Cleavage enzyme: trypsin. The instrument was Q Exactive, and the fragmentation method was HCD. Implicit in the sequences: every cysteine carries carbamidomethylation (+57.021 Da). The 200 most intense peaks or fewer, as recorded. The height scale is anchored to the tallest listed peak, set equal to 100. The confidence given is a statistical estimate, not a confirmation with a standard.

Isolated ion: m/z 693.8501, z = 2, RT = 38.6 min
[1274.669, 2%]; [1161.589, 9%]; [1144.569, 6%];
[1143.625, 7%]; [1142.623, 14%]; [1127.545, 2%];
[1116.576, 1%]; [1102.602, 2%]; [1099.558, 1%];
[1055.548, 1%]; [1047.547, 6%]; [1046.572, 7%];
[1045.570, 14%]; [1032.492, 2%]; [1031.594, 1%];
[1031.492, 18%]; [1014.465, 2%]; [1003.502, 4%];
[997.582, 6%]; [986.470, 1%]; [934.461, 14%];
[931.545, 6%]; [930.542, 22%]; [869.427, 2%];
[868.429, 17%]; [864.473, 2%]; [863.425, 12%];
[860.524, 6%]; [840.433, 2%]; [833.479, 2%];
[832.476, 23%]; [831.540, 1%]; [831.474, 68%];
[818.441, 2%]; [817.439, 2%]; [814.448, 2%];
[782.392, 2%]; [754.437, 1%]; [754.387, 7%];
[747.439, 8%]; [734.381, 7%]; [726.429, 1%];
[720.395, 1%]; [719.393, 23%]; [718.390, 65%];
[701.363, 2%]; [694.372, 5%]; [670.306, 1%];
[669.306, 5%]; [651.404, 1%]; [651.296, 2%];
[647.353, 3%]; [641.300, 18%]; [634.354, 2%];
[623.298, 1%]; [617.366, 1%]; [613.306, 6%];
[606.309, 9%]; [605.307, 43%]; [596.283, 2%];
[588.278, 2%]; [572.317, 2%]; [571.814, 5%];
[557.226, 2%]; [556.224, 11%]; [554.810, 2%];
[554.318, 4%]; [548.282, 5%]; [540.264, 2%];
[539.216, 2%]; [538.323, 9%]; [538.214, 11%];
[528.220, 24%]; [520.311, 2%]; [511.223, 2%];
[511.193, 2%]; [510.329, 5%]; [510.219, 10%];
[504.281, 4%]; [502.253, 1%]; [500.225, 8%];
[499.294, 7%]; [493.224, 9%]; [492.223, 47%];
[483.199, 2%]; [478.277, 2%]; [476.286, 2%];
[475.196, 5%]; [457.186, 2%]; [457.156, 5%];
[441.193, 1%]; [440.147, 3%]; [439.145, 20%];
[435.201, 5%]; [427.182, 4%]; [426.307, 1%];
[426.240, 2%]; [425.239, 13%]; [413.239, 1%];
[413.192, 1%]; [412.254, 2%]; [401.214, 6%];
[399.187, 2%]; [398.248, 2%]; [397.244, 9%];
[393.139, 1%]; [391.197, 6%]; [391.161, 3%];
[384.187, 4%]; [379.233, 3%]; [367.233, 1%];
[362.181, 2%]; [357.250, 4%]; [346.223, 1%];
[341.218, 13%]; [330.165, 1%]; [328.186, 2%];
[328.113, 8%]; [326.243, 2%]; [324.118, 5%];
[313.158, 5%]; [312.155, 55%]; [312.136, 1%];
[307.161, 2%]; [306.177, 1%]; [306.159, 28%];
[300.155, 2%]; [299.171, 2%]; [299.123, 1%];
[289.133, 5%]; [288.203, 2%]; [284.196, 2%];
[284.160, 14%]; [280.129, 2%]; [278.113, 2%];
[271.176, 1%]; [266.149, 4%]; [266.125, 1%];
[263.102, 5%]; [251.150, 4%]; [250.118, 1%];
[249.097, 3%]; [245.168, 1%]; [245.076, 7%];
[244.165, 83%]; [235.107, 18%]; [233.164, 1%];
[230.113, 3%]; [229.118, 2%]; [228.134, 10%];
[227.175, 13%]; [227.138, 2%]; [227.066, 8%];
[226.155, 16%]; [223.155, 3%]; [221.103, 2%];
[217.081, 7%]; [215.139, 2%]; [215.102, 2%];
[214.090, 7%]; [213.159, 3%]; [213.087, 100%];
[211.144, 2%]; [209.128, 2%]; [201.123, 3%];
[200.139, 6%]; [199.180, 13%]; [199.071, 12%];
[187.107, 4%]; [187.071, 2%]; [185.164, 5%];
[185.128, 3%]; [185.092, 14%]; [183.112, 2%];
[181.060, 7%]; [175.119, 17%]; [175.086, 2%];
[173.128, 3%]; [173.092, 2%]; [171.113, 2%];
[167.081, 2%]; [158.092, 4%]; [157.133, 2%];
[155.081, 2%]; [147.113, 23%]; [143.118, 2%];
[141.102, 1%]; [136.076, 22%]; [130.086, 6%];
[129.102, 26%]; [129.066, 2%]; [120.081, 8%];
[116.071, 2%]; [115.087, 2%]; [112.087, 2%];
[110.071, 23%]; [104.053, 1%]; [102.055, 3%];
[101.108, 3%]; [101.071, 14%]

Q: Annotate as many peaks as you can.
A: 102.055 a1, 104.053 imm(M), 112.087 imm(R-17), 158.092 y1-17, 175.119 y1, 217.081 a2, 227.066 b2-18, 245.076 b2, 284.196 LIG internal, 289.133 y2-17, 300.155 IGE internal, 306.159 y2, 307.161 y2 13C, 312.155 PDV internal, 313.158 PDV internal 13C, 324.118 b3-18, 326.243 VIL internal, 328.113 DPD internal, 328.186 DVI internal, 413.239 LIGE internal, 425.239 PDVI internal, 426.240 PDVI internal 13C, 427.182 DPDV internal, 435.201 y3, 439.145 b4-18, 440.147 b4-18 13C, 457.156 b4, 475.196 y4-17, 492.223 y4, 493.224 y4 13C, 538.214 b5-18, 538.323 PDVIL internal, 539.216 b5-18 13C, 556.224 b5, 557.226 b5 13C, 571.814 y10^2+, 572.317 y10^2+ 13C, 588.278 y5-17, 605.307 y5, 606.309 y5 13C, 651.296 b6-18, 651.404 PDVILI internal, 669.306 b6, 670.306 b6 13C, 701.363 y6-17, 718.390 y6, 719.393 y6 13C, 720.395 y6 13C2, 782.392 b7, 814.448 y7-17, 831.474 y7, 832.476 y7 13C, 833.479 y7 13C2, 930.542 y8, 931.545 y8 13C, 1045.570 y9, 1046.572 y9 13C, 1142.623 y10, 1143.625 y10 13C

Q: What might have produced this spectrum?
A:
1. EDPDVILIGEMR	very strong
Probable co-eluting peptide: DFQHILNYLPK/2 at m/z 694.37, with 147.113 y1, 244.165 y2, 263.102 b2, 357.250 y3, 391.161 b3, 520.311 y4, 528.220 b4, 634.354 y5, 641.300 b5, 747.439 y6, 754.387 b6, 860.524 y7, 868.429 b7, 997.582 y8, 1031.492 b8, 1144.569 b9